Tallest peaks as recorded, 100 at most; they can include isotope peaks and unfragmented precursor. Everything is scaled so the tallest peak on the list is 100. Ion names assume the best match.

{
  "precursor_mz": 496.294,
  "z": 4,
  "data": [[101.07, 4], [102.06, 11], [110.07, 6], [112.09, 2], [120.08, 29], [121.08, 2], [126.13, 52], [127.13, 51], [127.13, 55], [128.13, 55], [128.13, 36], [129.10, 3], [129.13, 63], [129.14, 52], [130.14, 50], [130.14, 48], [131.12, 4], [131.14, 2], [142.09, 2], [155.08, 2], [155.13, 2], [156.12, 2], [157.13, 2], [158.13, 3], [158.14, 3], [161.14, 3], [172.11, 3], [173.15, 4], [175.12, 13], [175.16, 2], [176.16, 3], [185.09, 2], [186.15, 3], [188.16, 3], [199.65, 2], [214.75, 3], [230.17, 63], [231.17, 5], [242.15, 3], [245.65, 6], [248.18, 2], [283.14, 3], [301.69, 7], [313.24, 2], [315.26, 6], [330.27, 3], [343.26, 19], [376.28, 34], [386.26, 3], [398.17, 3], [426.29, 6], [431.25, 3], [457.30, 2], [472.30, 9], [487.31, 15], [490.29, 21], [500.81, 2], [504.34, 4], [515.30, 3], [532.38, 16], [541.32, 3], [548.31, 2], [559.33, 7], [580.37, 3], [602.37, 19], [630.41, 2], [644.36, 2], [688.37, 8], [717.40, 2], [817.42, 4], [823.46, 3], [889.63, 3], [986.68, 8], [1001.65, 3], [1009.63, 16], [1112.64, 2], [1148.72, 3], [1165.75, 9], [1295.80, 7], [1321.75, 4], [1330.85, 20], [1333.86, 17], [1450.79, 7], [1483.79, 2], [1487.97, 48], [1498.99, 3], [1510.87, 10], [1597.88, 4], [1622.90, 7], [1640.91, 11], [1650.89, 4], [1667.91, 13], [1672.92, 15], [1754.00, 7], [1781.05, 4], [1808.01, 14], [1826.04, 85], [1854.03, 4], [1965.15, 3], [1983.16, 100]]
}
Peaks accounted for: y1 +R 175.12, y2 +K(+229.16) 532.38, y5 +FK(+229.16)E 1165.75, y8 +SEE 1510.87, b1 +(+229.16)-I 343.26, b2 +E 472.30, b3 +S 559.33, b4 +E 688.37, b5 +E 817.42, b7 +FK(+229.16) 1321.75, b8 +E 1450.79, y4-NH3 1001.65, y5-NH3 1148.72, y9-NH3 1622.90, b3-H2O 541.32, a1 315.26, immonium E 102.06, immonium R-NH3 112.09, immonium F 120.08, cleaved tag 230.17, tag reporter 126.13, tag reporter 127.13, tag reporter 127.13, tag reporter 128.13, tag reporter 128.13, tag reporter 129.13, tag reporter 129.14, tag reporter 130.14, tag reporter 130.14, tag reporter 131.14, immonium F M+1 121.08, cleaved tag M+1 231.17
Peptide: (+229.16)-IESEEFK(+229.16)EK(+229.16)R, probability 0.99
Modifications: a TMT 6/10/11-plex tag on the N-terminus, a TMT 6/10/11-plex tag on K7 and a TMT 6/10/11-plex tag on K9
Formula: C80[13C]12H151N18[15N]3O26
Matched intensity: 54%
Backbone bonds with an ion: 8 of 9
Protein's organism: Homo sapiens
Residues the ladder does not order: F6-K7

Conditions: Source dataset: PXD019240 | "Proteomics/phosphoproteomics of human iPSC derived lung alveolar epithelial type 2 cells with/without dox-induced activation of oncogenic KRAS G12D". The sample was sourced from Homo sapiens. Conditions of this sample: strain: iPSC line with NKX2-1 GFP and SFTPC tdTomato reporters; material: iPSC-derived alveolar epithelial type 2 cells; genotype: doxycycline-inducible KRAS G12D in AAVS1; extract: whole proteome; tmt mix: doxycycline vs vehicle. The sample was digested using trypsin. The instrument in this experiment was Q Exactive HF-X. Fragment m/z values are singly charged equivalents where a charge could be assigned, and as recorded otherwise.